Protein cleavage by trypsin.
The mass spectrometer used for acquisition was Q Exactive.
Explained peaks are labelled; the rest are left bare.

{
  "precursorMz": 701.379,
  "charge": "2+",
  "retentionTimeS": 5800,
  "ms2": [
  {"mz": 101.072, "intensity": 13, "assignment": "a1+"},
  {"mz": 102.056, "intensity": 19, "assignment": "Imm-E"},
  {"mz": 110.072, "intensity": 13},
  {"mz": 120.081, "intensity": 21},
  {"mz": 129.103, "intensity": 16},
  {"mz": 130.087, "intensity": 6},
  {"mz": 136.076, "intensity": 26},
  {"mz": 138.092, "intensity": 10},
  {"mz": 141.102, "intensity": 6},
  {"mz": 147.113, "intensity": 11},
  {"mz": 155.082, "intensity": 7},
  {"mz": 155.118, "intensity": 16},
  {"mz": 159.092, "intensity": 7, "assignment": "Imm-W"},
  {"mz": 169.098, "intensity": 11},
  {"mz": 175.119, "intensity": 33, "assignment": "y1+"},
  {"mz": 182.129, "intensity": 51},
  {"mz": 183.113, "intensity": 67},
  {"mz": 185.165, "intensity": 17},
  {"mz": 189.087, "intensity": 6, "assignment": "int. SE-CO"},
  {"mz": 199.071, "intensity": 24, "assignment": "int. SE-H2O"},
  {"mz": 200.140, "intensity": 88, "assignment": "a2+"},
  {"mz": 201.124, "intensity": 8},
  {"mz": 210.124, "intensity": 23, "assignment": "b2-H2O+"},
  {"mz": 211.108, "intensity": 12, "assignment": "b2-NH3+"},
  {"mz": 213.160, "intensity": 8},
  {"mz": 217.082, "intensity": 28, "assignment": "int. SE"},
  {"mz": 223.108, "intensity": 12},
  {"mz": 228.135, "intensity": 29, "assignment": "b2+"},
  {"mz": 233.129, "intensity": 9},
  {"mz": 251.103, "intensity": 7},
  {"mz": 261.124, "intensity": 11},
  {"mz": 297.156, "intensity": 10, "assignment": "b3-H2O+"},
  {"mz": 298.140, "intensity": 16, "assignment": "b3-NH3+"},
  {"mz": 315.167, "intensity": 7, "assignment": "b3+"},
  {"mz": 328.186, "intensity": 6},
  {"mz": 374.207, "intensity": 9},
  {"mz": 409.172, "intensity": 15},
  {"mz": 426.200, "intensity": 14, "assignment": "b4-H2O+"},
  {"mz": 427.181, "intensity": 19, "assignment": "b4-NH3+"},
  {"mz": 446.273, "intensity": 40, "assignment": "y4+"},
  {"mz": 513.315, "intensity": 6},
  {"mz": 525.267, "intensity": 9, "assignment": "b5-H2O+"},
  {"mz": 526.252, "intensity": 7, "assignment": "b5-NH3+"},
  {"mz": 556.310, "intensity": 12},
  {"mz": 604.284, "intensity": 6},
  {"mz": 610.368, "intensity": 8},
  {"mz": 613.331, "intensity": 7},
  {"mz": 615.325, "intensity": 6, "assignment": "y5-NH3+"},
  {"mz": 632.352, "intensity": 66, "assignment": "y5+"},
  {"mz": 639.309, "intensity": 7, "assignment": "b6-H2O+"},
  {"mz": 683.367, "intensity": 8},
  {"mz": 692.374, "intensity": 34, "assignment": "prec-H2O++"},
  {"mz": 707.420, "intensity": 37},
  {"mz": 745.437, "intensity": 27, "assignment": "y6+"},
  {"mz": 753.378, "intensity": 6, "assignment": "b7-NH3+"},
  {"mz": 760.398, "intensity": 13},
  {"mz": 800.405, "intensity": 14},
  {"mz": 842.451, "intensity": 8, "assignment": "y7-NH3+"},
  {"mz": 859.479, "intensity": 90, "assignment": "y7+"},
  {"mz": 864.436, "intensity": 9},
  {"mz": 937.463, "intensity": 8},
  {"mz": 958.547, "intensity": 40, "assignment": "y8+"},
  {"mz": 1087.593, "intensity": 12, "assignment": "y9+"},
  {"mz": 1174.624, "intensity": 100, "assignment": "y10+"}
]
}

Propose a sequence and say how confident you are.
* QVSEVNLWGTIR (0.99)